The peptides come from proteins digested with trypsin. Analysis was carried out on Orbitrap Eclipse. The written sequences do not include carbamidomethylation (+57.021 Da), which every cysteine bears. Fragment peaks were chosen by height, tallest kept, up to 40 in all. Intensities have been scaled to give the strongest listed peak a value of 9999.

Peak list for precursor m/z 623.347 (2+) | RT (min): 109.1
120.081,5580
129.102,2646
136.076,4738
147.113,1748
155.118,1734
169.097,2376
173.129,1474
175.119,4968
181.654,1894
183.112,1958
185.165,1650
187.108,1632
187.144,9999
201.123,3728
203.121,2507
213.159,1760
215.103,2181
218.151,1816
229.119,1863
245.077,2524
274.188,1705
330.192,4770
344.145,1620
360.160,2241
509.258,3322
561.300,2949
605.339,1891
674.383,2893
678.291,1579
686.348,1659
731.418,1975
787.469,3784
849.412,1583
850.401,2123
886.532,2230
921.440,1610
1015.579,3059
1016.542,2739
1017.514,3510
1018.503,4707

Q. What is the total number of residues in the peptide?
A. Number of residues: 11.

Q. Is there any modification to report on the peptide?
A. Modifications to report: none.

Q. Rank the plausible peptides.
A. VMEVLLAESVR
Estimated confidence: 99%

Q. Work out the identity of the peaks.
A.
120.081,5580 ?
129.102,2646 ?
136.076,4738 ?
147.113,1748 ?
155.118,1734 ?
169.097,2376 ?
173.129,1474 ?
175.119,4968 y1
181.654,1894 ?
183.112,1958 ?
185.165,1650 ?
187.108,1632 ?
187.144,9999 ?
201.123,3728 ?
203.121,2507 a2
213.159,1760 ?
215.103,2181 ?
218.151,1816 ?
229.119,1863 ?
245.077,2524 ?
274.188,1705 y2
330.192,4770 ?
344.145,1620 ?
360.160,2241 b3
509.258,3322 ?
561.300,2949 y5
605.339,1891 ?
674.383,2893 y6
678.291,1579 ?
686.348,1659 ?
731.418,1975 ?
787.469,3784 y7
849.412,1583 ?
850.401,2123 ?
886.532,2230 y8
921.440,1610 ?
1015.579,3059 y9
1016.542,2739 ?
1017.514,3510 ?
1018.503,4707 ?